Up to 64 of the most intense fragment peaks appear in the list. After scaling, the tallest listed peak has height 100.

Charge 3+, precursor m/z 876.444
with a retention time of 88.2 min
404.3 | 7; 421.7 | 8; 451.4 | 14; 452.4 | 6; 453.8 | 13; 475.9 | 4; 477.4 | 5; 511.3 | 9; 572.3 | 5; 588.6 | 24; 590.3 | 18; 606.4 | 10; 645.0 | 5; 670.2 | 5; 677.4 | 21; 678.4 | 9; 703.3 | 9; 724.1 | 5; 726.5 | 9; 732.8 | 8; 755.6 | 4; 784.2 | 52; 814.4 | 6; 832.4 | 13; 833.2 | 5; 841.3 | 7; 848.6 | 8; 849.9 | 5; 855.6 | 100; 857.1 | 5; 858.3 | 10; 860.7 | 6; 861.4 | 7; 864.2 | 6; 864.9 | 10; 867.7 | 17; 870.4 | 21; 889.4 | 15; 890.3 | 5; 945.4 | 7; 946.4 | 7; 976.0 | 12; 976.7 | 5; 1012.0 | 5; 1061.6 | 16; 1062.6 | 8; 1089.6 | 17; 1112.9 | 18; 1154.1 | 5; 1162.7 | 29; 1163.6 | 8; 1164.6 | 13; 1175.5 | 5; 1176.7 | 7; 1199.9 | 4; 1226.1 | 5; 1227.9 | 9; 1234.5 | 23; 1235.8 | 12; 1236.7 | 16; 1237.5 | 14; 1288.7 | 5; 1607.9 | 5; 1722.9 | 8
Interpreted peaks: y1 +K(+304.21) 451.4, y3 +DH 703.3, y4 +E 832.4, y5 +L 945.4, y7 +C(+57.02)A 1176.7, y10^2 +GLY 755.6, y11^2 +G 784.2, y15^2 976.0, y18^2 +AMA 1112.9, b1 +(+304.21)-V 404.3, b3 +AM 606.4, b4 +A 677.4, b7 +PDG 946.4, b8 +N(+0.98) 1061.6, b10 +GG 1175.5, b11 +L 1288.7, b12^2 +Y 726.5, y4-18 814.4, b10^2 or y2 588.6, b6 or b15-18^2 889.4, y1 iso1 452.4, b4 iso1 678.4, y4 iso1 833.2, b8 iso1 1062.6
Proposed peptide: (+304.21)-VAMAPDGN(+0.98)GGLYC(+57.02)ALEDHK(+304.21) (prob. 98%)
Modifications: a TMTpro tag on the N-terminus, deamidation on N8, carbamidomethylation on C13 and a TMTpro tag on K19 | Intensity explained: 38% | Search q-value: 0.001 | Taxon: Homo sapiens

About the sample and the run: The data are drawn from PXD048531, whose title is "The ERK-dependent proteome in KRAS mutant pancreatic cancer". Sample species: Homo sapiens. Conditions of this sample: material: cultured cells; health: pancreatic ductal adenocarcinoma (KRAS mutant); extract: total peptides (global proteome); multiplexed conditions: SCH772984 1 uM vs vehicle (DMSO), 1 h and 24 h; fraction: 16. The protein sample was treated with trypsin for digestion. Instrument used: Orbitrap Fusion Lumos. Fragmentation used: CID. Fragment masses are of low resolution, good to about 0.5 m/z.